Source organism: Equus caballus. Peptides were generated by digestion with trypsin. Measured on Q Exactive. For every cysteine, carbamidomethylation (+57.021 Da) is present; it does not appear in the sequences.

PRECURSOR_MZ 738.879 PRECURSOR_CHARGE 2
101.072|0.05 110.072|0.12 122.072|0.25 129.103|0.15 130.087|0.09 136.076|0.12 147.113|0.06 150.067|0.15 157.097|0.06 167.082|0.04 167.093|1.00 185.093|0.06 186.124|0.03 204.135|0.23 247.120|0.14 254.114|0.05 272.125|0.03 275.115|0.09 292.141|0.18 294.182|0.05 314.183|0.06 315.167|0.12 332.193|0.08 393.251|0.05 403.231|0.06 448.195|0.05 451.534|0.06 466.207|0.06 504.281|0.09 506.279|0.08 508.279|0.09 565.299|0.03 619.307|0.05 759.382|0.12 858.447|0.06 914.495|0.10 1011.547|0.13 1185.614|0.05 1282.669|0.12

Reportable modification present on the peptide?
No, there is none to report.

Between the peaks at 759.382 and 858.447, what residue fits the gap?
The separation is 99.065, consistent with valine (V) at residue mass 99.068.

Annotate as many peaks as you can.
147.113	y1
204.135	y2
332.193	y3
403.231	y4
504.281	y5
619.307	y6
914.495	y9
1011.547	y10
506.279	y10^2+
1185.614	y12
1282.669	y13
292.141	b3
466.207	b5
759.382	b8
858.447	b9
129.103	y1-H2O
130.087	y1-NH3
186.124	y2-H2O
314.183	y3-H2O
315.167	y3-NH3
448.195	b5-H2O
167.093	a2
157.097	int. PS-CO
167.082	int. PS-H2O
185.093	int. PS
254.114	int. PSS-H2O
272.125	int. PSS
294.182	int. PPV
393.251	int. PPVV
508.279	int. PPVVD
565.299	int. PSSPPV
101.072	imm. Q
110.072	imm. H

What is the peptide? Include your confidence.
GHPSSPPVVDTAQGK - almost certain, 99%

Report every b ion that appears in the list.
b3, b5, b8 and b9.

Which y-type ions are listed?
y1, y2, y3, y4, y5, y6, y9, y10, y12 and y13.

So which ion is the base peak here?
That's a2 at m/z 167.093, in other words the first 2 residues (GH), charge 1+, minus CO.

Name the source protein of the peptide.
Carboxylic ester hydrolase (LOC100051065, A0A3Q2LAR7), residues 18 to 32 (not unique: other genes encoding it, 4).